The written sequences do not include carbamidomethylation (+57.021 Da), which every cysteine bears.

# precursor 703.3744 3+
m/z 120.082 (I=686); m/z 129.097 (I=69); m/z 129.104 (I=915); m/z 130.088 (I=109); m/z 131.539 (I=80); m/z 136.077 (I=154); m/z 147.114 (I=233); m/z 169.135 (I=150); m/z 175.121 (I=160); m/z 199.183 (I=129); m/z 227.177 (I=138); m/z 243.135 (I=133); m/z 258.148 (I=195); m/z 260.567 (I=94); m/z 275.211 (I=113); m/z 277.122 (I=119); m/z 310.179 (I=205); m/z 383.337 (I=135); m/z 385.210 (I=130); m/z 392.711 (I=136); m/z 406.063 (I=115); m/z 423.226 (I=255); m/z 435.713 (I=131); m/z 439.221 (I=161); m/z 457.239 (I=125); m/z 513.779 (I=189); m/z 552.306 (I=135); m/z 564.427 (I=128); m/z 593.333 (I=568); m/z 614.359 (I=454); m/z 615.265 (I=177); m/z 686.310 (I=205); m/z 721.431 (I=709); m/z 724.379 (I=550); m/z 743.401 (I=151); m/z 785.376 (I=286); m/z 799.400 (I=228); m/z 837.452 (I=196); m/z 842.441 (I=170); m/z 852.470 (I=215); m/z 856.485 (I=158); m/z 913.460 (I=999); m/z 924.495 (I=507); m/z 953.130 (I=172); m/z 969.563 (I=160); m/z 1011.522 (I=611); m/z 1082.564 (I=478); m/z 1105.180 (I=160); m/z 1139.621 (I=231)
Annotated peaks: 147.114 -> y1+ +K | 423.226 -> y3+ +FE | 593.333 -> y5+ +GL | 724.379 -> y6+ +M | 837.452 -> y7+ +L | 924.495 -> y8+ +S | 1011.522 -> y9+ +S | 1082.564 -> y10+ +A | 842.441 -> b8+ | 913.460 -> b9+ +A | 457.239 -> b9++ | 513.779 -> b10++ +L | 129.104 -> y1-H2O+ | 130.088 -> y1-NH3+ | 258.148 -> y2-H2O+ | 277.122 -> int(FE) | 385.210 -> int(VPST) | 615.265 -> int(PSTEAE) | 120.082 -> imm(F)
Best candidate: KVPSTEAEALASSLMGLFEK (prob. 0.99)
PTMs: none | Backbone bonds with an ion: 10 of 19 | Protein: Rab GDP dissociation inhibitor beta (GDI2, P50395) | Location: 118-137 | Measured neutral mass: 2107.101 Da

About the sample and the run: The specimen is from Homo sapiens. Fragmentation: HCD.